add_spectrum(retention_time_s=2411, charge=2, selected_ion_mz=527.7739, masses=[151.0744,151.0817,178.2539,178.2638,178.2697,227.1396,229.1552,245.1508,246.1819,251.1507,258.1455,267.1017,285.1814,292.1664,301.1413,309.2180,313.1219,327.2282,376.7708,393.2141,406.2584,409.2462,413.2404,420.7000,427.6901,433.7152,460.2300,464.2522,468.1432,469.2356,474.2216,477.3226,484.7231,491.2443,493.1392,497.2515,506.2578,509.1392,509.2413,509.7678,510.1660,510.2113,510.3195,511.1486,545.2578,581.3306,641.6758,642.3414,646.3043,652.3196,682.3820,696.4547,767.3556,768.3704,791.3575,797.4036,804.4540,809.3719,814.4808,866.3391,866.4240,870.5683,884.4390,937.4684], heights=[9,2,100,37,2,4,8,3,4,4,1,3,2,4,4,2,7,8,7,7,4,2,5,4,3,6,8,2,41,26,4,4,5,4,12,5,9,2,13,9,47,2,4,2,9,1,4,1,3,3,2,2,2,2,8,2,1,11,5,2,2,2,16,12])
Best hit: GLSDTATYKV
P(correct): 99%
Mods: none; Chemical formula: C46H75N11O17; Error: -0.9 ppm; Share of listed intensity explained: 25%; Cleavages seen: 8 of 9; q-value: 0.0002; Observed mass: 1053.533 Da; Residues the ladder does not order: G1-L2
Fragment matches: 246.1819: y2 | 409.2462: y3 | 581.3306: y5 | 682.3820: y6 | 797.4036: y7 | 884.4390: y8 | 258.1455: b3 | 474.2216: b5 | 545.2578: b6 | 646.3043: b7 | 809.3719: b8 | 937.4684: b9 | 469.2356: b9^2 | 229.1552: y2-NH3 | 866.4240: y8-H2O | 433.7152: y8-H2O^2 | 791.3575: b8-H2O | 460.2300: b9-H2O^2 | 393.2141: TYK internal | 464.2522: ATYK internal

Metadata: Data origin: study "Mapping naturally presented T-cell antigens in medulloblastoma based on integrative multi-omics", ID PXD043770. Derived from Homo sapiens. There was no protease digestion in this experiment. Instrument: Orbitrap Fusion Lumos; fragmentation: CID.